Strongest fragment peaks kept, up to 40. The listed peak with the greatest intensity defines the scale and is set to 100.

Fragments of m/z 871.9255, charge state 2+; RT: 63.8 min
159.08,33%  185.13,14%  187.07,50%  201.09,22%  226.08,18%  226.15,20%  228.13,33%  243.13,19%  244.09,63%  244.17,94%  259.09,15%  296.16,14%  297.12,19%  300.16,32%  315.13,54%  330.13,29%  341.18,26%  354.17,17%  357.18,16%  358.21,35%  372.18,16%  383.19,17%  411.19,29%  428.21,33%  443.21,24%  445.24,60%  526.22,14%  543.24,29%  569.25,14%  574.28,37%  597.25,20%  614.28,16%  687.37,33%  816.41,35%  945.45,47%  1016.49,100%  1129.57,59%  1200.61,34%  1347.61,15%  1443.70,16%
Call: DALNEALAEELESNPK (almost certain)
Mods: none
Formula: C73H119N19O30
Monoisotopic mass: 1741.8370 Da
Mass error: -0.3 ppm
Peak annotations:
159.08,a2
185.13,internal AL
187.07,b2
201.09,internal EA
226.08,internal NE-H2O
226.15,y2-H2O
228.13,internal LN
243.13,internal EL
244.09,internal NE
244.17,y2
259.09,internal EE
297.12,internal NEA-H2O
300.16,b3
315.13,internal NEA
330.13,internal AEE
341.18,y3-NH3
354.17,internal EEL-H2O
357.18,internal LNE
358.21,y3
372.18,internal EEL
428.21,y4-NH3
443.21,internal LAEE
445.24,y4
526.22,b5-NH3
543.24,b5
574.28,y5
597.25,b6-NH3
614.28,b6
687.37,y6
816.41,y7
945.45,y8
1016.49,y9
1129.57,y10
1200.61,y11
1443.70,y13

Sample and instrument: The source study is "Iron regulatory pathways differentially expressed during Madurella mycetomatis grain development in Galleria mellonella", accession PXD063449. Sample from Madurella mycetomatis. Conditions of this sample: strain: MM55; material: mycelia; treatment: iron limitation; time: 7 days; medium: iron-deplete yeast nitrogen base with glucose and glutamine, pH 6.5; extract: SDS lysate, FASP tryptic digest. Digestion enzyme: trypsin. Note that the data were acquired on Q Exactive with HCD fragmentation.